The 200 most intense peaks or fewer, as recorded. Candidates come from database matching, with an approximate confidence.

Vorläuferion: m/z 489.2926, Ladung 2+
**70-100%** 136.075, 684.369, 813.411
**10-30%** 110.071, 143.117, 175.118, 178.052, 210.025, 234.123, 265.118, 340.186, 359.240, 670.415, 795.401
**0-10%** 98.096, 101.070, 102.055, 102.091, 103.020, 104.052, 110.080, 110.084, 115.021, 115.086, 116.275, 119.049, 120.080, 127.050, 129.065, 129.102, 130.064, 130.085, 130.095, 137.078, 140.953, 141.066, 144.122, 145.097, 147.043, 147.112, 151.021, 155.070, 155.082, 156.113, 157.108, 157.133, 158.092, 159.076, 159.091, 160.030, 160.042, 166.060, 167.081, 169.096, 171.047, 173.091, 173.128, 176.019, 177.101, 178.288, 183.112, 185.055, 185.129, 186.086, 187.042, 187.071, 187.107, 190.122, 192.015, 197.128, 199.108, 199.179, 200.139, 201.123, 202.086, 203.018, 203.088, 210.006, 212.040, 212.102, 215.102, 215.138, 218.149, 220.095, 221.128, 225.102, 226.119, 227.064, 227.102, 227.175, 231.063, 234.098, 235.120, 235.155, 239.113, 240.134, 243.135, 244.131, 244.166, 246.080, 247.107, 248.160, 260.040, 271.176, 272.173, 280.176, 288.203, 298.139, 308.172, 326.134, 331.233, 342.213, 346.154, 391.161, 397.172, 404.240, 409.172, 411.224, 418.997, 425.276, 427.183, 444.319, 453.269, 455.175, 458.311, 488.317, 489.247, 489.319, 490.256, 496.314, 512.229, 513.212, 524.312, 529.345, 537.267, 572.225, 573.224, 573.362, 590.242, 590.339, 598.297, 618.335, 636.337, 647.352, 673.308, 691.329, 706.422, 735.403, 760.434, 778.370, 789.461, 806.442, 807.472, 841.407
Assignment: [+57.0215]-IHPELLAK - 75%
Explained peaks:
| m/z | ion |
|---|---|
| 147.112 | y(1) |
| 218.149 | y(2) |
| 331.233 | y(3) |
| 444.319 | y(4) |
| 573.362 | y(5) |
| 670.415 | y(6) |
| 807.472 | y(7) |
| 404.240 | y(7)^2 |
| 308.172 | b(2) |
| 647.352 | b(5) |
| 760.434 | b(6) |
| 129.102 | y(1)-18 |
| 130.085 | y(1)-17 |
| 200.139 | y(2)-18 |
| 201.123 | y(2)-17 |
| 789.461 | y(7)-18 |
| 143.117 | a(1) |
| 280.176 | a(2) |
| 102.055 | E immonium |
| 110.071 | H immonium |
| 144.122 | a(1) iso1 |

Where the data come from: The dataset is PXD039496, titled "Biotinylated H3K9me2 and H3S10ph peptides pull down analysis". Taxonomy: Mus musculus. Conditions of this sample: strain: EGFP-SSC cell line; material: spermatogonial stem cell lysate; time: 48 h differentiation co-culture; extract: biotin-streptavidin peptide pull-down, on-bead digest. The proteins were cleaved with trypsin. Note that the instrument was Orbitrap Fusion Lumos. Multiply charged fragments may be listed at their singly charged m/z, since the data were charge-deconvoluted.